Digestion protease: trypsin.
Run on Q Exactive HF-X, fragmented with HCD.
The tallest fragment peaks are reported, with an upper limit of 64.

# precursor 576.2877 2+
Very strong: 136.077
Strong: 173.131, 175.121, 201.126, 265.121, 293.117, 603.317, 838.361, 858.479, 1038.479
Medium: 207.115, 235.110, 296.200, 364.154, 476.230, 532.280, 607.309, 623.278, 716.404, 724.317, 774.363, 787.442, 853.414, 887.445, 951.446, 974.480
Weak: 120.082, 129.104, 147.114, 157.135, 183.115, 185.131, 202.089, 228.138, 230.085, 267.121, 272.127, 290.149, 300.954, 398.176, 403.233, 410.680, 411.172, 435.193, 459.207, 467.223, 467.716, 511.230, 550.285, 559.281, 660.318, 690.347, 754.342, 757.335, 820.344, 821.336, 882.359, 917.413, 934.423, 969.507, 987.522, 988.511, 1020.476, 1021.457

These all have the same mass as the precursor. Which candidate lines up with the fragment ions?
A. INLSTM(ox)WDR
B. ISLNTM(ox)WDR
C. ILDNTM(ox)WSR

ISLNTM(ox)WDR (B).

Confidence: 99%
What each peak is: 173.131 [a2]; 175.121 [y1]; 183.115 [b2-H2O]; 201.126 [b2]; 290.149 [y2]; 296.200 [b3-H2O]; 410.680 [y6-H2O^2]; 411.172 [y6-NH3^2]; 459.207 [y3-NH3]; 467.223 [y7-H2O^2]; 467.716 [y7-NH3^2]; 476.230 [y3]; 511.230 [y8-NH3^2]; 660.318 [y5-CH4SO]; 724.317 [y5]; 774.363 [y6-CH4SO]; 820.344 [y6-H2O]; 821.336 [y6-NH3]; 838.361 [y6]; 887.445 [y7-CH4SO]; 934.423 [y7-NH3]; 951.446 [y7]; 974.480 [y8-CH4SO]; 1020.476 [y8-H2O]; 1021.457 [y8-NH3]; 1038.479 [y8]
Probably co-isolated: YEAALAELDR/2 at m/z 575.80, with 293.117 [b2]; 364.154 [b3]; 403.233 [y3]; 435.193 [b4]; 532.280 [y4]; 603.317 [y5]; 716.404 [y6]; 787.442 [y7]; 858.479 [y8]; 987.522 [y9]